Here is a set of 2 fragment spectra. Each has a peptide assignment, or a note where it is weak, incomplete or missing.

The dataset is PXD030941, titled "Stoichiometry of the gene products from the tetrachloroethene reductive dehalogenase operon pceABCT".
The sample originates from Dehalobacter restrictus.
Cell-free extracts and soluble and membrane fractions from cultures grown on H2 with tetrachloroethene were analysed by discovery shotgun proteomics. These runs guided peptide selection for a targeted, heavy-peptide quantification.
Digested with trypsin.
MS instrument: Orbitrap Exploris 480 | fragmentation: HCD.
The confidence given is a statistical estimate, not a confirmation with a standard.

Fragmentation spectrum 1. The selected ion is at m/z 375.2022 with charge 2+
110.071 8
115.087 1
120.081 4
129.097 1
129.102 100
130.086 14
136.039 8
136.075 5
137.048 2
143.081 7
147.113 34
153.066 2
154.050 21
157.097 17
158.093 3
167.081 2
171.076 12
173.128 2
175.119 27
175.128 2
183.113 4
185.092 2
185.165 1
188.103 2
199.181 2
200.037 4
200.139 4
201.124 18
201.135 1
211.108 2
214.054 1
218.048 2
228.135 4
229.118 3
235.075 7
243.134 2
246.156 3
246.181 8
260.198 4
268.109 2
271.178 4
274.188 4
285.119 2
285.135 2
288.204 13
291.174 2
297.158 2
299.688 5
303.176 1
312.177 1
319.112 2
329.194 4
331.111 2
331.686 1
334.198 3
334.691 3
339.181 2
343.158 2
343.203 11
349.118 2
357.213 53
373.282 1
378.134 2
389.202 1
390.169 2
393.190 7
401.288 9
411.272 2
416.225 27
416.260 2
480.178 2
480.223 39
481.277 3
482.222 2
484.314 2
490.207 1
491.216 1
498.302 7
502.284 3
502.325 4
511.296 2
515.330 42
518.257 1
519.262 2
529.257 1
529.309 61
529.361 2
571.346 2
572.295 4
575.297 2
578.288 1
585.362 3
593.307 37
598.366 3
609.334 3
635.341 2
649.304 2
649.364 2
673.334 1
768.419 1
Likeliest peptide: GVLSM(ox)AR - 60%; alternatively GVISM(ox)AR - 35%
Precursor neutral mass: 748.390 Da
Fragment assignments, assuming the first:
a2: 129.102
y5-CH4SO: 529.309
b4: 357.213
y4: 480.223
y5: 593.307
y4-CH4SO: 416.225
y1: 175.119
b2: 157.097
prec-CH4SO(2+): 343.203
y3: 393.190
y3-CH4SO: 329.194
y1-NH3: 158.093
y2: 246.156
y5-H2O: 575.297
y5(2+): 297.158

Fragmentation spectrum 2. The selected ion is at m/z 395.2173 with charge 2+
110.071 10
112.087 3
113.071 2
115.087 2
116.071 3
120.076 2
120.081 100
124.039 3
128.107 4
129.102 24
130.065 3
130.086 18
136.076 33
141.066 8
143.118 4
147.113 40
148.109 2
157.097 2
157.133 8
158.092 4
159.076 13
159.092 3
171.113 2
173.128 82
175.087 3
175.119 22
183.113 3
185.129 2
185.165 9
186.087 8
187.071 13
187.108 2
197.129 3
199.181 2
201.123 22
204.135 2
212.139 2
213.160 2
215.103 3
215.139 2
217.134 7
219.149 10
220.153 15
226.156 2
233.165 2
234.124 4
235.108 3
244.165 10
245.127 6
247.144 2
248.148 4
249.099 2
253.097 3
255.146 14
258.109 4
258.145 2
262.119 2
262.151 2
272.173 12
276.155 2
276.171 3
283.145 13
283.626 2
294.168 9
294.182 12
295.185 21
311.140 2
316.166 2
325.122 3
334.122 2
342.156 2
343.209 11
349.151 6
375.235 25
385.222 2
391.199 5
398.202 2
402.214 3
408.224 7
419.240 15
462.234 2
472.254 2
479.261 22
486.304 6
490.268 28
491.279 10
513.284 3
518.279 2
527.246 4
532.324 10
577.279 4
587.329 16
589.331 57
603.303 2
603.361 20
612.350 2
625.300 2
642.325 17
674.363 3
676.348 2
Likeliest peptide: GEAIFPR - 50%; alternatively GEALFPR - 50%
Precursor neutral mass: 788.420 Da
Fragment assignments, assuming the first:
imm(F): 120.081
y1: 175.119
y5: 603.361
y3: 419.240
y2-NH3: 255.146
a2: 159.076
b2: 187.071
y2: 272.173
y4: 532.324
y1-NH3: 158.092
b3: 258.109
imm(R-NH3): 112.087
y3-NH3: 402.214